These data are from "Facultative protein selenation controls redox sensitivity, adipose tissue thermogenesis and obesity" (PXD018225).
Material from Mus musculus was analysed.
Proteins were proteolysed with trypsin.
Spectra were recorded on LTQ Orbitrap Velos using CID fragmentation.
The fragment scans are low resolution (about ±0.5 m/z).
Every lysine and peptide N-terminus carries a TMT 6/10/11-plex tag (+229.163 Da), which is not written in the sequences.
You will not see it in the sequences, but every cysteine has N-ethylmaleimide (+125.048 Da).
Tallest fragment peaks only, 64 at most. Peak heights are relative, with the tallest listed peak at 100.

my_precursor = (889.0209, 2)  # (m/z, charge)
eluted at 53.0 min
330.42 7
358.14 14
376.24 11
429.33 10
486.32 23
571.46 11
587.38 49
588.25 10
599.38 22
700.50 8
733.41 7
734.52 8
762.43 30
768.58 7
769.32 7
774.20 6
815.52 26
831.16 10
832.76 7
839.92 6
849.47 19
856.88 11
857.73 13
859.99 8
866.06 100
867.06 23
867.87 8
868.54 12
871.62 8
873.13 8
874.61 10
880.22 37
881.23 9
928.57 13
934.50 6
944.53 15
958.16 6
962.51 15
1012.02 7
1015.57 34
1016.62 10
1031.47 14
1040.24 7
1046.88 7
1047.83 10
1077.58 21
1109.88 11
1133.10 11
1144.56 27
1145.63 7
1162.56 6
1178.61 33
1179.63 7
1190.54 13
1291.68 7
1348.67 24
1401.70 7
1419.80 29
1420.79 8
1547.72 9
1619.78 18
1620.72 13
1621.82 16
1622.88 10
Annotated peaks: 358.14 b1 | 376.24 y1 | 429.33 b2 | 486.32 b3 | 571.46 a4 | 587.38 y3 | 588.25 y3 iso1 | 599.38 b4 | 700.50 y4 | 734.52 a5 | 762.43 b5 | 815.52 y5 | 849.47 b6 | 880.22 p-H2O++ | 928.57 y6 | 934.50 a7 | 944.53 b7-H2O | 962.51 b7 | 1015.57 y7 | 1016.62 y7 iso1 | 1077.58 b8 | 1178.61 y8 | 1179.63 y8 iso1 | 1190.54 b9 | 1291.68 y9 | 1348.67 y10 | 1419.80 y11 | 1420.79 y11 iso1
Best match: QAGLYSIS[Formyl]LPNK, fairly high, 90%
Calculated monoisotopic mass: 1776.0187 Da | Error: +4.8 ppm | Bond coverage: 10 of 11 | Protein match: Very-long-chain (3R)-3-hydroxyacyl-CoA dehydratase 2 (Hacd2, Q9D3B1) | Organism: Mus musculus